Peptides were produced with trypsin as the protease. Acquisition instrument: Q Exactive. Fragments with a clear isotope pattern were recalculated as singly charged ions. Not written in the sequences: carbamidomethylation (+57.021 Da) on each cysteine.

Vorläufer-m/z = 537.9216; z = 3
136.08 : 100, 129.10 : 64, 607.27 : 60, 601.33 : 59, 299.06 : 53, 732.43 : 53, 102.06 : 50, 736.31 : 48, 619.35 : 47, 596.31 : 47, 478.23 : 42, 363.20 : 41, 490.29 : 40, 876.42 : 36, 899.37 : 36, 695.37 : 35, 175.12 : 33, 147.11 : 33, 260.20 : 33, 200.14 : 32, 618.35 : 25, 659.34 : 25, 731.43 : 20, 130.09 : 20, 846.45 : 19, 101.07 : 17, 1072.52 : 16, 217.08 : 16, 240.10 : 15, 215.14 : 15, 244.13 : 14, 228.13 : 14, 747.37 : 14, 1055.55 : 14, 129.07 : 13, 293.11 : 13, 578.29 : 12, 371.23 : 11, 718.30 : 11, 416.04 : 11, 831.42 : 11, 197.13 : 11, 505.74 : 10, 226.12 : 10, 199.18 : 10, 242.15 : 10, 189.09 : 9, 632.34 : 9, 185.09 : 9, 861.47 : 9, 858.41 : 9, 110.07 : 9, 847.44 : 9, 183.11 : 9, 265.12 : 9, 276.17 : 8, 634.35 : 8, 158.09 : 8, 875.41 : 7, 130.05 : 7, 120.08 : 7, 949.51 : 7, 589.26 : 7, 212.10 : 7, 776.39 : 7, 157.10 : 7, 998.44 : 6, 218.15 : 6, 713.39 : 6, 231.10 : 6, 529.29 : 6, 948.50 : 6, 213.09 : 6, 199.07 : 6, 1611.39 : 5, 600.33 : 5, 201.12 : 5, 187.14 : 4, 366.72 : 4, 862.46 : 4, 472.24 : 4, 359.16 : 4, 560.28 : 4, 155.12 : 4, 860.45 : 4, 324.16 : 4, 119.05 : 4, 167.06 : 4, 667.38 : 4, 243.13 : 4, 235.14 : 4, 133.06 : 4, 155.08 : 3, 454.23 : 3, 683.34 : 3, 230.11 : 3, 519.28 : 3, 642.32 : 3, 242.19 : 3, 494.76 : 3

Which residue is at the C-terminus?
Arginine, R.

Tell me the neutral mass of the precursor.
1610.743 Da = 3 × (m/z − 1.00728).

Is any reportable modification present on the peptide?
No.

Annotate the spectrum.
175.12 -> y1+, 276.17 -> y2+, 363.20 -> y3+, 478.23 -> y4+, 607.27 -> y5+, 736.31 -> y6+, 899.37 -> y7+, 998.44 -> y8+, 713.39 -> b6+, 158.09 -> y1-NH3+, 589.26 -> y5-H2O+, 718.30 -> y6-H2O+, 240.10 -> b2-H2O+, 596.31 -> b5-H2O+, 695.37 -> b6-H2O+, 102.06 -> a1+, 230.11 -> a2+, 101.07 -> immonium Q, 136.08 -> immonium Y

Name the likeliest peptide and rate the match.
EQDKIVYEEDSTR
Conf.: very high